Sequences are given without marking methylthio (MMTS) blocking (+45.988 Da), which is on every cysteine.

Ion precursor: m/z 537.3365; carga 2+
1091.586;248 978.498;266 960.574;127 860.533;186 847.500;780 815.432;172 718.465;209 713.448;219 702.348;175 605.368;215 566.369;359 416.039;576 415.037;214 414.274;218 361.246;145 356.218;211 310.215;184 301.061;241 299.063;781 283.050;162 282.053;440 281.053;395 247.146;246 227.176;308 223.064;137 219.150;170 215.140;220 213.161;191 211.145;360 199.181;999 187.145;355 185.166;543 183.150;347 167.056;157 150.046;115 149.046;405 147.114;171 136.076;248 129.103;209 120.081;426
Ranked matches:
* LIEILMTIK (prob. 99%)
PTMs: none | Monoisotopic mass: 1072.6566 Da | Explained intensity: 28% | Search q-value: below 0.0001 | Species: Saccharomyces cerevisiae | Observed mass: 1072.658 Da
Annotated peaks: 147.114: y1, 361.246: y3, 605.368: y5, 718.465: y6, 847.500: y7, 960.574: y8, 227.176: b2, 356.218: b3, 129.103: y1-H2O, 199.181: a2
Probable co-eluting peptide: IVPLVLYLTHESTK, charge 3, m/z 538.31; its peaks: 213.161: b2, 310.215: b3, 702.348: y6, 815.432: y7, 978.498: y8

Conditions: Sample source (organism): Saccharomyces cerevisiae. Sample conditions: material: mitochondria; method: Orbitrap Exploris 480, DDA positive mode. The protease used was trypsin.